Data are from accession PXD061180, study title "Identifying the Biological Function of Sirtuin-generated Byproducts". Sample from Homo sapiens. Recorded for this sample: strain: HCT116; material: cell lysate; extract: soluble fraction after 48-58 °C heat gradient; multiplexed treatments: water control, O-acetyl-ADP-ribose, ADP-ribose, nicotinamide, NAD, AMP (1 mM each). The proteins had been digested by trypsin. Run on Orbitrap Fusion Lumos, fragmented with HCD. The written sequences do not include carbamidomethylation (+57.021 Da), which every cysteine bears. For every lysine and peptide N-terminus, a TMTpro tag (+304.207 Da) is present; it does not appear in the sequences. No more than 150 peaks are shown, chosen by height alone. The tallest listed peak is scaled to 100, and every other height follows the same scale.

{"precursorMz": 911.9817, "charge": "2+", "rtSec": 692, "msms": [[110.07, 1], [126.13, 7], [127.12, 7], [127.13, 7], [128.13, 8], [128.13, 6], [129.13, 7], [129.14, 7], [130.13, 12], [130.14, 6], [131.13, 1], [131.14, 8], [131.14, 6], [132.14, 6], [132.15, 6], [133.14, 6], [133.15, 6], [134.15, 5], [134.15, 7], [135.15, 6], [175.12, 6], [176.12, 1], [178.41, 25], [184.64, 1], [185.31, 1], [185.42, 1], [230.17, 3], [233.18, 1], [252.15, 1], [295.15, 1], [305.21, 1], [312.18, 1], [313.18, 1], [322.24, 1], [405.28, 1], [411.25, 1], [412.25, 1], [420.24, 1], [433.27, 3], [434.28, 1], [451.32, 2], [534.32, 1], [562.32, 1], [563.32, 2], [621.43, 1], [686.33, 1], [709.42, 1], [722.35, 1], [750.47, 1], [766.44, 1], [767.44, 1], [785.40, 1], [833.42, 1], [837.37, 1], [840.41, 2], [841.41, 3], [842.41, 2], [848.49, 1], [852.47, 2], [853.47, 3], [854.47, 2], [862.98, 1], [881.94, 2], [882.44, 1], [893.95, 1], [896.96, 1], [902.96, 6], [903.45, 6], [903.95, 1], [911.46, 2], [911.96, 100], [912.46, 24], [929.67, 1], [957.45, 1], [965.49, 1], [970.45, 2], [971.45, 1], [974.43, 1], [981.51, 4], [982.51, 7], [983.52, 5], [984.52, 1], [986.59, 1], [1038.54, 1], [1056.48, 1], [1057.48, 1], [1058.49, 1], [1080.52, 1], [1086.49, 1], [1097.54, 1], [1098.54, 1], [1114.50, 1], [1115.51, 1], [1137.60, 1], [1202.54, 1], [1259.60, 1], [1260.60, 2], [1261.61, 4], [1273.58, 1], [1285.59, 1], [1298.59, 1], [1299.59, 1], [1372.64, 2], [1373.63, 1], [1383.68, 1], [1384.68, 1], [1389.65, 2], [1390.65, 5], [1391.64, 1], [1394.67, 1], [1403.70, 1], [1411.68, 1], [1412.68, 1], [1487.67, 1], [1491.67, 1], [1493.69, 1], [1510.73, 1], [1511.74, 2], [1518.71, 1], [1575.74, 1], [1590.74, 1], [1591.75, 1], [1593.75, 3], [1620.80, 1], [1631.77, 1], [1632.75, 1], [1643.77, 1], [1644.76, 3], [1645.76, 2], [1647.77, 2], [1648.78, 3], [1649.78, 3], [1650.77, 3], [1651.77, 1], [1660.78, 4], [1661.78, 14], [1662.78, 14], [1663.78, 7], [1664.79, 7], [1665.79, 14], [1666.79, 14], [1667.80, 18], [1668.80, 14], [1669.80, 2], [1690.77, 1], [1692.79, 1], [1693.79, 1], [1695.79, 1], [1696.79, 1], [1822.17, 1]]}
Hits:
#1 CGAEDHVEAVK - 0.90
PTMs: only the fixed ones | Elemental formula: C65[13C]14H129N17[15N]4O25S | Precursor error: -2.8 ppm | Intensity explained: 25% | Bonds covered: 7 of 10 | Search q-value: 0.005 | From protein: Alanyl-tRNA editing protein Aarsd1 (AARSD1, Q9BTE6) | Protein positions: 266-276 | Protein's organism: Homo sapiens | Stretches of unproven order: C1-E4
Assignments: reporter 130.13, reporter 131.14, reporter 128.13, reporter 126.13, reporter 134.15, reporter 129.14, reporter 127.12, reporter 127.13, reporter 129.13, reporter 128.13, reporter 130.14, reporter 133.15, reporter 133.14, reporter 132.14, reporter 131.14, reporter 135.15, reporter 132.15, reporter 134.15, y1 451.32, b10 1372.64, intact tag 305.21, b5 837.37, y6 986.59, b8 1202.54, immonium H 110.07, b10 13C 1373.63, b4 722.35, y3 621.43, y4 750.47, b9 1273.58, b6 974.43, reporter 131.13